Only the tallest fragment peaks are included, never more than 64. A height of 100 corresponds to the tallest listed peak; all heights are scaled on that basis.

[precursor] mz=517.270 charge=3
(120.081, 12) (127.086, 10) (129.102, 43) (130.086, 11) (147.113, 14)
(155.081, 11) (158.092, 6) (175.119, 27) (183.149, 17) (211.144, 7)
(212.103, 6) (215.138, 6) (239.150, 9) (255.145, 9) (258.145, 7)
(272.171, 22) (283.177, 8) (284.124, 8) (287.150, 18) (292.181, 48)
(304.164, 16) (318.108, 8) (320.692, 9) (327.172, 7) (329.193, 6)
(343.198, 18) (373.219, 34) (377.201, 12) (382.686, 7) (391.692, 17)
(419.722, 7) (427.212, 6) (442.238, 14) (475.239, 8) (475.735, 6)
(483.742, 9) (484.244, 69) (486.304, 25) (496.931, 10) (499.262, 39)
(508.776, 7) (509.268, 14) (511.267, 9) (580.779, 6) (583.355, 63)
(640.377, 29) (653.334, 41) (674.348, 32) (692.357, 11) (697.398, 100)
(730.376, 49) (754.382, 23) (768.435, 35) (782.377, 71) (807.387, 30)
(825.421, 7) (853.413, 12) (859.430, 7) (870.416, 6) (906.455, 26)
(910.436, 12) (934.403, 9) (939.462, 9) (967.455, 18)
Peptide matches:
1) VRGEGPGEAGGPLTPR [very high, 99%]
Molecular formula: C65H108N22O22
Calculated mass: 1548.8009 Da
Cleavages seen: 11 of 15
Organism: Homo sapiens
Residues the ladder does not order: V1-E4, P6-G7
Ions assigned:
y7: 697.398
b8: 782.377
y5: 583.355
y5^2: 292.181
b7: 653.334
b5: 499.262
y8: 768.435
y3: 373.219
y6: 640.377
y1: 175.119
y4: 486.304
a8: 754.382
y2: 272.171
b11: 967.455
b8^2: 391.692
internal PL-28: 183.149
b4: 442.238
b9: 853.413
b2-17^2: 120.081
b10: 910.436
internal GP: 155.081
internal GP-28: 127.086
y2-17: 255.145
a11: 939.462
y6^2: 320.692
precursor-18^3: 511.267
b2-17: 239.150
internal EGP: 284.124
y5-18^2: 283.177
b7^2: 327.172
internal PL: 211.144
b8-18^2: 382.686
a9: 825.421
y1-17: 158.092
internal GPG: 212.103
internal LT: 215.138
b9^2: 427.212

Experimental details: Sample source (organism): Homo sapiens. Cleaved with trypsin. Fragment ions were generated by HCD.